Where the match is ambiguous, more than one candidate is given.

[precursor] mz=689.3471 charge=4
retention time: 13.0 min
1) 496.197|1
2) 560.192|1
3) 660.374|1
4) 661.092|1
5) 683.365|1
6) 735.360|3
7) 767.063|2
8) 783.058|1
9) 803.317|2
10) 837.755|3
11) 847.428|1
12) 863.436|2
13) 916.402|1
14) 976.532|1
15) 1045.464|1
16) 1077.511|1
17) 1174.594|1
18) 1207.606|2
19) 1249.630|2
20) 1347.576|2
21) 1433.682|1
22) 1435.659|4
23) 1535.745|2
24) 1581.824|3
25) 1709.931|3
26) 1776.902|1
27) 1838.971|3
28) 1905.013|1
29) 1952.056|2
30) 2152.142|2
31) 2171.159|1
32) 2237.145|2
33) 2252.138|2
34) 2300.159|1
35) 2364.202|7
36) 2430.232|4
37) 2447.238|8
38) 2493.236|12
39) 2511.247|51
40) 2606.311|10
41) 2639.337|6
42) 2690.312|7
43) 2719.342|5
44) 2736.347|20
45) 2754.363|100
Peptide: DKPDM(+15.99)AEIEKFDKSKLKKTETQE
Confidence: 99%
Could also be: none in contention
Calculated monoisotopic mass: 2753.3793 Da | Precursor mass error: -7.3 ppm | Share of listed intensity explained: 71% | Bonds covered: 12 of 22 | Measured neutral mass: 2753.359 Da | Residues the ladder does not order: A6-E7, F11-D12, K13-K15, K17-E23
Fragment ions: internal PDM(+15.99)AE at 560.19 | y11 2+ at 660.37 | y19 3+ at 767.06 | b7 at 803.32 | y21 3+ at 837.76 | y7 at 863.44 | b8 at 916.40 | y8 at 976.53 | y20 2+ at 1207.61 | y13 at 1581.82 | y14 at 1709.93 | y15 at 1838.97 | y16 at 1952.06 | y18 at 2152.14 | y21-CH4SO at 2447.24 | y21-H2O at 2493.24 | y21 at 2511.25 | y22 at 2639.34 | prec at 2754.36

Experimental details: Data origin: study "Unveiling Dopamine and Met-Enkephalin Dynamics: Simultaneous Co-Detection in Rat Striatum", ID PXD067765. The sample under study is from Rattus norvegicus. Recorded for this sample: material: striatal slice releasate; extract: C18 microbead capture. No protease was added before measurement. Instrument used: timsTOF Pro 2.